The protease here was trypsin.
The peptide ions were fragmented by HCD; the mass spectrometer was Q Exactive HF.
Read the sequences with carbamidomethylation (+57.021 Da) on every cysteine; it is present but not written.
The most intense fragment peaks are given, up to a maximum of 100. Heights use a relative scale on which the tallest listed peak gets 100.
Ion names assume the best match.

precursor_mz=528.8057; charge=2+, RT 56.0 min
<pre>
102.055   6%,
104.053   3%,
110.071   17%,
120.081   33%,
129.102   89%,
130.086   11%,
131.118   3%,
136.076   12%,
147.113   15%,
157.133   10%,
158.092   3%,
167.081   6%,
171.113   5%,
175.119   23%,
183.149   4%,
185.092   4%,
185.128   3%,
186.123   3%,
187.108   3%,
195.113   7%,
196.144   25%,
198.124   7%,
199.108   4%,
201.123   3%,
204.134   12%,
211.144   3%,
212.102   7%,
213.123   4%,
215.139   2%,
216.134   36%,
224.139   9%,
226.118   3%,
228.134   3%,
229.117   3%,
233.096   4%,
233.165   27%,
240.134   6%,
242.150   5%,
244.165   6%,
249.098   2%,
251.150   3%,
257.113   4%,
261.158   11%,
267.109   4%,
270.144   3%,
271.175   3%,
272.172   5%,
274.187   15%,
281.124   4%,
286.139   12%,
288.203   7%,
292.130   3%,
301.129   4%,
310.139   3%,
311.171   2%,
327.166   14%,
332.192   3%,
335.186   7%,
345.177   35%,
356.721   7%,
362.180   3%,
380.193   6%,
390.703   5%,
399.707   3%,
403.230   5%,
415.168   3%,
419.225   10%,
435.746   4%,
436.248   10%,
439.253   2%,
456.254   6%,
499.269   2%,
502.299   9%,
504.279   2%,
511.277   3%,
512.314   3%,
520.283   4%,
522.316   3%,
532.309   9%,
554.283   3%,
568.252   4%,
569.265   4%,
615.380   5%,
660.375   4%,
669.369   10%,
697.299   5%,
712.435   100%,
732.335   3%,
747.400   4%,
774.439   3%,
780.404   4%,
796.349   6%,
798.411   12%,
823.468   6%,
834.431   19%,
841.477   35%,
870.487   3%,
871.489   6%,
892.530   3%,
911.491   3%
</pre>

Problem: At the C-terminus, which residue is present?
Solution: Arginine, written R.

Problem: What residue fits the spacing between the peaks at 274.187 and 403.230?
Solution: Between the peaks lies a gap of 129.043, matching glutamate (E), for which the residue mass is 129.043.

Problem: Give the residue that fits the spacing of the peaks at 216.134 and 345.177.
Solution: The two peaks differ by 129.043; this matches glutamate (E), residue mass 129.043.

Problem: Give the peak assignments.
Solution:
- y1 +R, 175.119
- y2 +V, 274.187
- y3 +E, 403.230
- y4 +V, 502.299
- y5 +I, 615.380
- y6 +P, 712.435
- y6++, 356.721
- y7 +E, 841.477
- b2 +SK, 216.134
- b3 +E, 345.177
- y1-NH3, 158.092
- y7-H2O, 823.468
- b2-H2O, 198.124
- b2-NH3, 199.108
- b3-H2O, 327.166
- int EPIV, 439.253
- imm E, 102.055

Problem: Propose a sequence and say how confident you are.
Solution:
* SKEPIVEVR - 0.99

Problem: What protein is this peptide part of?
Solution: Neural cell adhesion molecule 1 (NCAM1, P13591), residues 784 to 792.

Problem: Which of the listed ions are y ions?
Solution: y1, y2, y3, y4, y5, y6 and y7.